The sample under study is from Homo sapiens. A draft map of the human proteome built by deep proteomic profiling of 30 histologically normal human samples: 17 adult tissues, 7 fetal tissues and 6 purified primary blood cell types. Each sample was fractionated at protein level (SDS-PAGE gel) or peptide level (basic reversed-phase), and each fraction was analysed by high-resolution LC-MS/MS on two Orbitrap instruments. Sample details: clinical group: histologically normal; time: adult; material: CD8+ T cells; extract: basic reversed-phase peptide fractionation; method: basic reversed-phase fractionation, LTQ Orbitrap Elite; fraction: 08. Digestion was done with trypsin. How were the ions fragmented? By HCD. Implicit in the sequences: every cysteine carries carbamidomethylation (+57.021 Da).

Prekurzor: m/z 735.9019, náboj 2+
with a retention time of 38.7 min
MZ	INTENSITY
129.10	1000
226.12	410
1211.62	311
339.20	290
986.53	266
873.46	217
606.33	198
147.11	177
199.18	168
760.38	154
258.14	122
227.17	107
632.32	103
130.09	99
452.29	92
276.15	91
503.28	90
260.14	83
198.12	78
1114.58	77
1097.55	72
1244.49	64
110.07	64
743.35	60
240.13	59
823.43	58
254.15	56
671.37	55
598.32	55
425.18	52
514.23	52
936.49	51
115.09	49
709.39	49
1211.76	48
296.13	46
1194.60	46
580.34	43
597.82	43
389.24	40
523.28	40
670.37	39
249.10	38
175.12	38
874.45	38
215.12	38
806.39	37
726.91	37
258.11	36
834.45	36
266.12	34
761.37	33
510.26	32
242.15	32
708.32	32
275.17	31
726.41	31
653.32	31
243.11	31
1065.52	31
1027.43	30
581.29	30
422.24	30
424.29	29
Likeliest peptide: MKPQLLQENLEK
P(correct): 0.99
Also possible: -
Formula: C64H111N17O20S; Calculated mass: 1469.7912 Da; Cleavages seen: 9 of 11; Protein match: Dedicator of cytokinesis protein 2 (DOCK2, Q92608); Residues: 625-636; Organism: Homo sapiens; Neutral mass: 1469.789 Da; Residues whose order the peaks leave open: P3-L5
Assigned peaks:
- y1, 147.11
- y2, 276.15
- y3, 389.24
- y4, 503.28
- y5, 632.32
- y6, 760.38
- y7, 873.46
- y10++, 606.33
- y11++, 670.37
- b2, 260.14
- y1-H2O, 129.10
- y1-NH3, 130.09
- y2-H2O, 258.14
- y10-NH3++, 597.82
- b2-NH3, 243.11
- int. PQL, 339.20
- int. PQLL, 452.29
- int. PQLLQ, 580.34
- int. PQLLQE, 709.39
- y10-NH3++ 13C, 598.32